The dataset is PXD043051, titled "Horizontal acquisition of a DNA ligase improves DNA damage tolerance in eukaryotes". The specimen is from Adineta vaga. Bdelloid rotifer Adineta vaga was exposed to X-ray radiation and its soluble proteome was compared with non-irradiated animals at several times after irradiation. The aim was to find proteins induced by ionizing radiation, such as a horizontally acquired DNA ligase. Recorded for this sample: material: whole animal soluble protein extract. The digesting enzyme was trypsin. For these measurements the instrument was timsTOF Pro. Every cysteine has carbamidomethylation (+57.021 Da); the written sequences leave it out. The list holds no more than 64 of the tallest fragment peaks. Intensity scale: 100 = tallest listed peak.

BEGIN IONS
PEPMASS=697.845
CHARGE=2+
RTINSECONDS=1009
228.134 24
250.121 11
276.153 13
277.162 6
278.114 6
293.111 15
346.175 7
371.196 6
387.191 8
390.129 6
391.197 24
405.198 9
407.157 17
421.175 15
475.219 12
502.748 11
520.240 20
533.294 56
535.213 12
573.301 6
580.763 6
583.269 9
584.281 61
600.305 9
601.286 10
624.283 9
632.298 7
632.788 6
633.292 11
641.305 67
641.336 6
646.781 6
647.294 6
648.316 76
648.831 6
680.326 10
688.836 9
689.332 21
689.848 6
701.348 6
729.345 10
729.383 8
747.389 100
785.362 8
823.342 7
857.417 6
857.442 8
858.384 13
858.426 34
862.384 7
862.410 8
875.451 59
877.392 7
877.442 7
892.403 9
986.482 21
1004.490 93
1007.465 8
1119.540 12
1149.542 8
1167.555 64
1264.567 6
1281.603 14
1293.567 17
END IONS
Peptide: INYEQVDKEEK
Est. probability: 0.99
PTMs: none
Calculated mass: 1393.6725 Da
Intensity explained: 79%
Cleavages seen: 9 of 10
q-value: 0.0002
Precursor neutral mass: 1393.675 Da
Stretches of unproven order: E10-K11
Assigned peaks: y2 at 276.153 | y3 at 405.198 | y4 at 533.294 | y5 at 648.316 | y6 at 747.389 | y7 at 875.451 | y8 at 1004.490 | y8^2+ at 502.748 | y9 at 1167.555 | y9^2+ at 584.281 | y10 at 1281.603 | y10^2+ at 641.305 | b2 at 228.134 | b3 at 391.197 | b4 at 520.240 | b9 at 1119.540 | y3-18 at 387.191 | y6-18 at 729.383 | y7-18 at 857.442 | y7-17 at 858.426 | y8-18 at 986.482 | y9-18 at 1149.542 | y10-17 at 1264.567 | y10-18^2+ at 632.298 | y10-17^2+ at 632.788 | precursor-18^2+ at 688.836 | precursor-17^2+ at 689.332 | int(NY-28) at 250.121 | int(NY) at 278.114 | int(YE) at 293.111 | int(NYE) at 407.157 | int(YEQ) at 421.175 | int(NYEQ) at 535.213